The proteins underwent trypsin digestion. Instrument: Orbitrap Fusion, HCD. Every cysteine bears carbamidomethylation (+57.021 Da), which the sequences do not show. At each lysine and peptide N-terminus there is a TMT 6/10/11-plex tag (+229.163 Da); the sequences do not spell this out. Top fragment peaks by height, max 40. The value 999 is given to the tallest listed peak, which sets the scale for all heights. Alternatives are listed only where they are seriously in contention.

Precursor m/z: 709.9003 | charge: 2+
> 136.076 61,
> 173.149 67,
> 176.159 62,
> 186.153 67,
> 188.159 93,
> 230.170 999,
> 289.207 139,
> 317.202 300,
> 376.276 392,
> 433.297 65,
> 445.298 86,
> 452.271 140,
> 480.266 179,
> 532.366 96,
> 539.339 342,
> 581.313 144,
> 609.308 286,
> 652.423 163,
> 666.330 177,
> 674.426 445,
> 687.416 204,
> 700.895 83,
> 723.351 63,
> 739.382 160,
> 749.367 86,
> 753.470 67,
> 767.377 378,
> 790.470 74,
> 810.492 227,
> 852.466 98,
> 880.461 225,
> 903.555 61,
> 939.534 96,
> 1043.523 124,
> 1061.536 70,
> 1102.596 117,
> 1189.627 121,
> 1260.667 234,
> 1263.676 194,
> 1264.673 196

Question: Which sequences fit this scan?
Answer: SYEGTLYK
Posterior probability: 99%

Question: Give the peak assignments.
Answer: 136.076 immonium Y; 230.170 cleaved tag; 289.207 a1; 317.202 b1; 376.276 y1; 452.271 a2; 480.266 b2; 539.339 y2; 581.313 a3; 609.308 b3; 652.423 y3; 666.330 b4; 700.895 p-H2O 2+; 739.382 a5; 749.367 b5-H2O; 753.470 y4; 767.377 b5; 810.492 y5; 852.466 a6; 880.461 b6; 939.534 y6; 1043.523 b7; 1102.596 y7

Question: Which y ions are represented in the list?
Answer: y1, y2, y3, y4, y5, y6 and y7.

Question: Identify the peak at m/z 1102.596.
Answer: The ion at m/z 1102.596 is y7, corresponding to the last 7 residues (YEGTLYK), charge 1+.

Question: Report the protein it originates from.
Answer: SET binding factor 1 (Sbf1, M0RAP5), residues 1789 to 1796; the same sequence is also encoded elsewhere (other genes: 1).

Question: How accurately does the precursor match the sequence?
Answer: Theory gives m/z 709.9002; the error is then +0.1 ppm.